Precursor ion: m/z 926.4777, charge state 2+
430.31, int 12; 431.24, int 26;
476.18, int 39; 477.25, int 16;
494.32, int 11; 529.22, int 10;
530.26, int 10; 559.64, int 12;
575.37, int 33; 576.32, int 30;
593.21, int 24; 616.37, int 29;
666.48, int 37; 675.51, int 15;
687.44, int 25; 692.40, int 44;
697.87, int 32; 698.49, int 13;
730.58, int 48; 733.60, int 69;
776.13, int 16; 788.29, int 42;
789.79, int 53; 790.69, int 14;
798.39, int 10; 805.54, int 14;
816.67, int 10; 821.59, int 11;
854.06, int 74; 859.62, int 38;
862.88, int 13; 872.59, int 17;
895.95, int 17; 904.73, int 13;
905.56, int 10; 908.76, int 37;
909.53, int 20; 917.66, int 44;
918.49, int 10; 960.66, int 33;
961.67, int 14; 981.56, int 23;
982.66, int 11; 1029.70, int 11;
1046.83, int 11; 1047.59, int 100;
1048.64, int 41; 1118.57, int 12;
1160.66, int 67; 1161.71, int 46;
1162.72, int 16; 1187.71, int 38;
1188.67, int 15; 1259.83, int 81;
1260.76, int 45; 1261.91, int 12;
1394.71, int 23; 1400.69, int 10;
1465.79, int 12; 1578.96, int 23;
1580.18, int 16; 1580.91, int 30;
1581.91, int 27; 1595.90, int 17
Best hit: (cam)-YGDTVVLSTATASKEPR (60%) / YGD(cam)TVVLSTATASKEPR (10%)
Neutral mass: 1850.941 Da
Annotation (first sequence): 529.22 = y4, 616.37 = y5 +S, 687.44 = y6 +A, 859.62 = y8 +AT, 430.31 = y8++, 960.66 = y9 +T, 1047.59 = y10 +S, 1160.66 = y11 +L, 1259.83 = y12 +V, 730.58 = y14++ +TV, 816.67 = y16++ +GD, 494.32 = b4, 593.21 = b5 +V, 692.40 = b6 +V, 805.54 = b7 +L, 1580.91 = b15, 476.18 = b4-H2O, 575.37 = b5-H2O, 788.29 = y7 or y15++, 917.66 = prec-H2O++, 477.25 = b4-H2O 13C, 961.67 = y9 13C, 1048.64 = y10 13C, 1161.71 = y11 13C, 1260.76 = y12 13C, 1581.91 = b15 13C

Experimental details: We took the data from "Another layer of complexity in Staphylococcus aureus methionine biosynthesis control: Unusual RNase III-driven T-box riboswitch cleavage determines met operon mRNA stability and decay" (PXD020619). The specimen is from Staphylococcus aureus subsp. aureus str. Newman. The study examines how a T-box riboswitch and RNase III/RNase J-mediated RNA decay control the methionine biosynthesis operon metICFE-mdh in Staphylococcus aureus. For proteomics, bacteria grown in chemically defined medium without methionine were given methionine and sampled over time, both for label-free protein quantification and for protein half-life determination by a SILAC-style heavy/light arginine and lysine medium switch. Experimental condition: strain: Newman; material: cells; medium: chemically defined medium without methionine; treatment: methionine addition after methionine deprivation; dose: 10 mM methionine; time: 60 min after methionine addition; method: Orbitrap Elite, label-free. The sample was digested using trypsin. MS/MS fragmentation: CID. Expect fragment mass errors of up to 0.5 m/z.